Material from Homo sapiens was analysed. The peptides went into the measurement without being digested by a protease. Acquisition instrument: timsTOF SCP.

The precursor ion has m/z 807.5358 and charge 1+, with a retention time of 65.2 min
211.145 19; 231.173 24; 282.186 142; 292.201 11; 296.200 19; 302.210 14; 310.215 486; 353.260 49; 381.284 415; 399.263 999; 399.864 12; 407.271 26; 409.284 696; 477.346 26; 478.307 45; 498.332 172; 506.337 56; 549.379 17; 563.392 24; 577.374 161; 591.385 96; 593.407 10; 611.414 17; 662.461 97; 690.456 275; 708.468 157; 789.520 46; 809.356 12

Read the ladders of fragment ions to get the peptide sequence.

The precursor appears at m/z 807.5358 with charge 1+; its neutral mass is 806.529 Da.

y series read C-terminus first; origin at water plus a proton (19.018):
y2 231.173: +212.155 = a gap consistent with L/I + V
y3 302.210: +71.037 = A
y4 399.263: +97.053 = P
y5 498.332: +99.069 = V
y6 611.414: +113.082 = L/I
y7 708.468: +97.054 = P
Final y -> MH+: 99.07 = V

The b ions, taken from the N-terminus, build up from a proton (1.007):
b 310.215: +309.208 = a gap, left open
b 409.284: +99.069 = V
b 506.337: +97.053 = P
b 577.374: +71.037 = A
b 690.456: +113.082 = L/I
How far from the last b ion to MH+ minus water? 99.07 = V

The peptide comes out as VPLVPALV, calculated mass 806.527 Da. Caveat: nothing in these steps tells L from I.

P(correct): 99%
Identified fragments:
211.145: int(PL)
231.173: y2
282.186: int(PAL)
302.210: y3
310.215: b3
381.284: a4
399.263: y4
407.271: int(PLVP)
409.284: b4
478.307: int(PLVPA)
498.332: y5
506.337: b5
549.379: a6
577.374: b6
591.385: int(PLVPAL)
611.414: y6
662.461: a7
690.456: b7
708.468: y7